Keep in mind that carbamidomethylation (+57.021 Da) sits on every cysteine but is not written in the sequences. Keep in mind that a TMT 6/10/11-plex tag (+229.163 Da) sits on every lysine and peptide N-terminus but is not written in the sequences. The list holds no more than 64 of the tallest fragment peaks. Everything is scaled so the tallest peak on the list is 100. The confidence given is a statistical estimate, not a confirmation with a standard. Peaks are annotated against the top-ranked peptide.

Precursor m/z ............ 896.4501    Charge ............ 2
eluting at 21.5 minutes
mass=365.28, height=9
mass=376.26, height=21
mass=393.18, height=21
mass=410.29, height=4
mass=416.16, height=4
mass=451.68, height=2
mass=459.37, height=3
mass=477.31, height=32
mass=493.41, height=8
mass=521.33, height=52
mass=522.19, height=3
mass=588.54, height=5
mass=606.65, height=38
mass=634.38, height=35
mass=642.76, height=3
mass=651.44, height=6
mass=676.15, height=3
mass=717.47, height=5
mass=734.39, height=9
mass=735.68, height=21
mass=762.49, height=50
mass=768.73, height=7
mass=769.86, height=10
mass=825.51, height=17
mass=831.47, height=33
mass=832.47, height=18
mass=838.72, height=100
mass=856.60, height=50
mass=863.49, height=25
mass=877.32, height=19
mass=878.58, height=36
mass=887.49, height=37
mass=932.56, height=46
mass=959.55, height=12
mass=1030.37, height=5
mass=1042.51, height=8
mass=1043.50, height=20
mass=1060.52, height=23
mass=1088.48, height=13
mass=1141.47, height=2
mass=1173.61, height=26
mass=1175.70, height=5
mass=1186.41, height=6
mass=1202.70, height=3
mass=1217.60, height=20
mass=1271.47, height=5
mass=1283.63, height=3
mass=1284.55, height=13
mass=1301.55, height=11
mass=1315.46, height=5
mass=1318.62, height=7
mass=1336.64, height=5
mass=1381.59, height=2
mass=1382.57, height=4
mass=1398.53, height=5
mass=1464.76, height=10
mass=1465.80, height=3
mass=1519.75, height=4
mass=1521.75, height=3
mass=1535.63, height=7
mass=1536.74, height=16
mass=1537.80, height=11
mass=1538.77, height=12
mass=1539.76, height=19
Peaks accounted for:
| m/z | ion |
|---|---|
| 376.26 | y1 +K |
| 477.31 | y2 +T |
| 863.49 | y5 +QEE |
| 1030.37 | y6 +S[Phospho] |
| 393.18 | b1 +Y |
| 521.33 | b2 +Q |
| 634.38 | b3 +L |
| 762.49 | b4 +Q |
| 1186.41 | b7 +S[Phospho]QE |
| 1315.46 | b8 +E |
| 459.37 | y2-H2O |
| 717.47 | y4-H2O |
| 932.56 | y6-H3PO4 |
| 1060.52 | y7-H3PO4 |
| 1141.47 | y7-NH3 |
| 1173.61 | y8-H3PO4 |
| 1381.59 | y9-H2O |
| 1382.57 | y9-NH3 |
| 651.44 | y9-H3PO4 2+ |
| 831.47 | b5-H3PO4 |
| 959.55 | b6-H3PO4 |
| 1088.48 | b7-H3PO4 |
| 1217.60 | b8-H3PO4 |
| 1318.62 | b9-H3PO4 |
| 1398.53 | b9-H2O |
| 365.28 | a1 |
| 493.41 | a2 |
| 734.39 | a4 |
| 887.49 | precursor-H2O 2+ |
| 522.19 | b2 M+1 |
| 832.47 | b5-H3PO4 M+1 |
Peptide: YQLQS[Phospho]QEETK
Reliability: near certain
Modifications: phosphorylation on S5
Molecular formula: C69[13C]8H125N16[15N]2O28P
Monoisotopic mass: 1790.8857 Da
Error: -0.1 ppm
Explained intensity: 53%
Cleavages seen: 8 of 9
Protein: Neuron navigator 1 (NAV1, Q8NEY1)
Location: 950-959
Precursor neutral mass: 1790.886 Da

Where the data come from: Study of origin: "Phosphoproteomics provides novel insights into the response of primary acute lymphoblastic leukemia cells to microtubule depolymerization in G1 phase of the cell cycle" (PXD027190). Species sampled: Homo sapiens. Recorded for this sample: strain: ALL-5 primary acute lymphoblastic leukemia cells; material: cells (G1 phase, elutriated); health: acute lymphoblastic leukemia; medium: Iscove's Modified Dulbecco's Medium with supplements; extract: phosphopeptide enriched (TiO2 and Fe-NTA). The protease used was trypsin. For these measurements the instrument was Orbitrap Fusion Lumos. Fragment masses are of low resolution, good to about 0.5 m/z.